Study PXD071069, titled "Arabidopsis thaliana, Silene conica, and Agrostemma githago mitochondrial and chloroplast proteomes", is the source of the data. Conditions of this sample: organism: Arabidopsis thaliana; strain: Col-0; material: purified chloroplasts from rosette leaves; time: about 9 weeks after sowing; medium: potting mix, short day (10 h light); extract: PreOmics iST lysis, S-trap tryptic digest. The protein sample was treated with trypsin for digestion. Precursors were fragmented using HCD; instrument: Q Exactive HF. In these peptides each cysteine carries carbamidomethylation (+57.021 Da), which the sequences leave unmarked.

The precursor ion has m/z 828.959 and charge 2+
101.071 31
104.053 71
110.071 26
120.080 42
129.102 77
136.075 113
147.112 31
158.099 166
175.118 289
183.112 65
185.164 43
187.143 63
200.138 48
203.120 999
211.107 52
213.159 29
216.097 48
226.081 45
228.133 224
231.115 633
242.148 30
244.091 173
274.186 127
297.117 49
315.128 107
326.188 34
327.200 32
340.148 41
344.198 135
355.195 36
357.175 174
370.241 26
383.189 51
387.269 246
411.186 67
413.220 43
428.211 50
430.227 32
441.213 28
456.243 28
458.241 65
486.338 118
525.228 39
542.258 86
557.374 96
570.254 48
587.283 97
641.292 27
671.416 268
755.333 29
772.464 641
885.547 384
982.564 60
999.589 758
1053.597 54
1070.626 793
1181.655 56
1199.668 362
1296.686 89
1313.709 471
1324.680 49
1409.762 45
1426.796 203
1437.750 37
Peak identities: 175.118 = y1, 274.186 = y2, 387.269 = y3, 486.338 = y4, 557.374 = y5, 671.416 = y6, 772.464 = y7, 885.547 = y8, 999.589 = y9, 1070.626 = y10, 1199.668 = y11, 1313.709 = y12, 1426.796 = y13, 231.115 = b2, 344.198 = b3, 458.241 = b4, 587.283 = b5, 370.241 = y3-NH3, 982.564 = y9-NH3, 1053.597 = y10-NH3, 1181.655 = y11-H2O, 1296.686 = y12-NH3, 1409.762 = y13-NH3, 326.188 = b3-H2O, 441.213 = b4-NH3, 570.254 = b5-NH3, 641.292 = b6-NH3, 755.333 = b7-NH3, 203.120 = a2, 185.164 = internal VL-CO, 200.138 = internal LN-CO, 213.159 = internal VL, 216.097 = internal TN, 226.081 = internal NE-H2O, 228.133 = internal LN, 244.091 = internal NE, 297.117 = internal NEA-H2O, 315.128 = internal NEA, 327.200 = internal VLN, 357.175 = internal LNE, 428.211 = internal LNEA, 456.243 = internal VLNE, 104.053 = imm M
Interpretation: MVLNEANLTNAVLVR (0.99)
PTMs: none | Molecular formula: C71H125N21O22S | Monoisotopic mass: 1655.9029 Da | Share of listed intensity explained: 88% | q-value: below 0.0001 | Neutral mass: 1655.903 Da